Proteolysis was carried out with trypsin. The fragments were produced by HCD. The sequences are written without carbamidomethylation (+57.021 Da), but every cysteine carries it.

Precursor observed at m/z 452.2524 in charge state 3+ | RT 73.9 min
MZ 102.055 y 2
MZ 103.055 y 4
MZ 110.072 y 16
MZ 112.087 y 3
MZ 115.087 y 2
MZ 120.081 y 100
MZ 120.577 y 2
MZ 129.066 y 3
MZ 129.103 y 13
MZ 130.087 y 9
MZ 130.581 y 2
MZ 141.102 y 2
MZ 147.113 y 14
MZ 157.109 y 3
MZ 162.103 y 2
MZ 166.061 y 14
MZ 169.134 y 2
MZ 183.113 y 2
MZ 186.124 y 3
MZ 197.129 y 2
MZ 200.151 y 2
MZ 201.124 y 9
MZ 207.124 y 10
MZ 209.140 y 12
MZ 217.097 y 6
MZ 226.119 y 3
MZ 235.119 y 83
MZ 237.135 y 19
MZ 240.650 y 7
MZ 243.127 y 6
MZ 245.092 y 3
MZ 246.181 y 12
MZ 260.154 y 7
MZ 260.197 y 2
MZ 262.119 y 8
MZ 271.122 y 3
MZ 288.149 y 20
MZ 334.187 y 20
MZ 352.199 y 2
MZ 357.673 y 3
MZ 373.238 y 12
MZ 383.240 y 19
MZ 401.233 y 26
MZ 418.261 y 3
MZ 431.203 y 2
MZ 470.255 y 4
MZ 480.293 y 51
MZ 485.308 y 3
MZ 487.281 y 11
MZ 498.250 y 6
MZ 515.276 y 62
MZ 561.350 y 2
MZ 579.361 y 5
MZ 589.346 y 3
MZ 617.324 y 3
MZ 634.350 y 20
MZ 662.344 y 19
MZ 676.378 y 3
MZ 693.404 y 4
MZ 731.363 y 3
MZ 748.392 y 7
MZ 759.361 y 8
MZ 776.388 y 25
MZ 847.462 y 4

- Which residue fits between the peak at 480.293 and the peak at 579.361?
  Gap of 99.068 observed, consistent with residue mass 99.068 for valine (V).

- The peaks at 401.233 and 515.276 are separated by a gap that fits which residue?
  The spacing comes out at 114.043. That corresponds to asparagine (N), residue mass 114.043.

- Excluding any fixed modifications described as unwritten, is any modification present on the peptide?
  Negative.

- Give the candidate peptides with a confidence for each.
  {"RMLNFNVPHVK": "99%"}

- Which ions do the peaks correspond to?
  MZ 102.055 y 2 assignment ?
MZ 103.055 y 4 assignment ?
MZ 110.072 y 16 assignment immonium H
MZ 112.087 y 3 assignment immonium R-NH3
MZ 115.087 y 2 assignment ?
MZ 120.081 y 100 assignment immonium F
MZ 120.577 y 2 assignment ?
MZ 129.066 y 3 assignment ?
MZ 129.103 y 13 assignment y1-H2O
MZ 130.087 y 9 assignment y1-NH3
MZ 130.581 y 2 assignment ?
MZ 141.102 y 2 assignment ?
MZ 147.113 y 14 assignment y1
MZ 157.109 y 3 assignment ?
MZ 162.103 y 2 assignment ?
MZ 166.061 y 14 assignment ?
MZ 169.134 y 2 assignment VP-CO internal
MZ 183.113 y 2 assignment ?
MZ 186.124 y 3 assignment ?
MZ 197.129 y 2 assignment VP internal
MZ 200.151 y 2 assignment ?
MZ 201.124 y 9 assignment ?
MZ 207.124 y 10 assignment PH-CO internal
MZ 209.140 y 12 assignment HV-CO internal
MZ 217.097 y 6 assignment ?
MZ 226.119 y 3 assignment ?
MZ 235.119 y 83 assignment PH internal
MZ 237.135 y 19 assignment HV internal
MZ 240.650 y 7 assignment y4 2+
MZ 243.127 y 6 assignment ?
MZ 245.092 y 3 assignment ?
MZ 246.181 y 12 assignment y2
MZ 260.154 y 7 assignment a2
MZ 260.197 y 2 assignment ?
MZ 262.119 y 8 assignment NF internal
MZ 271.122 y 3 assignment b2-NH3
MZ 288.149 y 20 assignment b2
MZ 334.187 y 20 assignment VPH internal
MZ 352.199 y 2 assignment ?
MZ 357.673 y 3 assignment ?
MZ 373.238 y 12 assignment a3
MZ 383.240 y 19 assignment y3
MZ 401.233 y 26 assignment b3
MZ 418.261 y 3 assignment ?
MZ 431.203 y 2 assignment ?
MZ 470.255 y 4 assignment ?
MZ 480.293 y 51 assignment y4
MZ 485.308 y 3 assignment ?
MZ 487.281 y 11 assignment a4
MZ 498.250 y 6 assignment b4-NH3
MZ 515.276 y 62 assignment b4
MZ 561.350 y 2 assignment ?
MZ 579.361 y 5 assignment y5
MZ 589.346 y 3 assignment ?
MZ 617.324 y 3 assignment ?
MZ 634.350 y 20 assignment a5
MZ 662.344 y 19 assignment b5
MZ 676.378 y 3 assignment y6-NH3
MZ 693.404 y 4 assignment y6
MZ 731.363 y 3 assignment ?
MZ 748.392 y 7 assignment a6
MZ 759.361 y 8 assignment b6-NH3
MZ 776.388 y 25 assignment b6
MZ 847.462 y 4 assignment ?

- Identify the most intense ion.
  m/z 120.081 is immonium F: the immonium ion of phenylalanine.

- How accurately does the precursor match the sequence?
  The error is +1.0 ppm, given a calculated m/z of 452.2519.

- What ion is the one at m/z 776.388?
  The peak at m/z 776.388 is the ion b6, which here means the first 6 residues (RMLNFN), charge 1+.